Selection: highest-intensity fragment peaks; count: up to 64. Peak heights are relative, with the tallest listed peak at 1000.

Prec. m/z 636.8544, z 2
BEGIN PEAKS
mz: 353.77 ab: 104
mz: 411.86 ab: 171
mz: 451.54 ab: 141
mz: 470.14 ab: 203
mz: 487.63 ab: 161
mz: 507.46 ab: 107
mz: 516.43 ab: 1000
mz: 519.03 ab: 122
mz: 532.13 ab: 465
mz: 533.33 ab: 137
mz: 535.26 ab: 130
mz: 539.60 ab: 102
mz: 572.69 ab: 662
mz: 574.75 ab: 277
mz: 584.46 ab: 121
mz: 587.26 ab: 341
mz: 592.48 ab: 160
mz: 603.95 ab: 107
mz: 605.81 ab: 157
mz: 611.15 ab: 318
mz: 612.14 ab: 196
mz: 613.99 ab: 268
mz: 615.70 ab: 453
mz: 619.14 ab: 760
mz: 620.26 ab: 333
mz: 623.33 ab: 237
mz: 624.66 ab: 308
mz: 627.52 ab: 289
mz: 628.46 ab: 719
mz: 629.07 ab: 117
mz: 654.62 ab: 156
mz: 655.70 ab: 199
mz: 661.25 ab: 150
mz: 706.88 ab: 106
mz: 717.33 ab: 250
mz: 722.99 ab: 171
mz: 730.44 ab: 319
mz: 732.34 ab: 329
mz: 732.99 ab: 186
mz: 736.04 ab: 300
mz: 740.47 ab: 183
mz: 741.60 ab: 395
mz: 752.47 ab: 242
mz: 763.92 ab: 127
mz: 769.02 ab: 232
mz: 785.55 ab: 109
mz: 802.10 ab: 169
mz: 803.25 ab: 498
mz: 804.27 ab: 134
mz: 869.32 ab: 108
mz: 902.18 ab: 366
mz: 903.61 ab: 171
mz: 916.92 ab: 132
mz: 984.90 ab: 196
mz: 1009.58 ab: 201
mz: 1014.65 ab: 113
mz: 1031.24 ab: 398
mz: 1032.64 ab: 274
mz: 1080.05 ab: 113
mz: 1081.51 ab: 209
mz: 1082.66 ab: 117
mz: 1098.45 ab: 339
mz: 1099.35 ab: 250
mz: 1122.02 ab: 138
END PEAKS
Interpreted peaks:
532.13,y4
661.25,y5 +E
732.34,y6 +A
803.25,y7 +A
902.18,y8 +V
1031.24,y9 +E
516.43,y9²⁺
572.69,y10²⁺ +I
470.14,b4
869.32,b8
1098.45,b10 +ND
1081.51,b10-NH3
804.27,y7+i
1082.66,b10-NH3+i
1099.35,b10+i
Suggested sequence: KIEVAAEKNDR (firm)
Modifications: none | Elemental formula: C53H93N17O19 | Mass error: +8.5 ppm | Observed mass: 1271.694 Da

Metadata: Protease for the digest: trypsin. Data were collected with CID fragmentation on LTQ Orbitrap. Expect fragment mass errors of up to 0.5 m/z.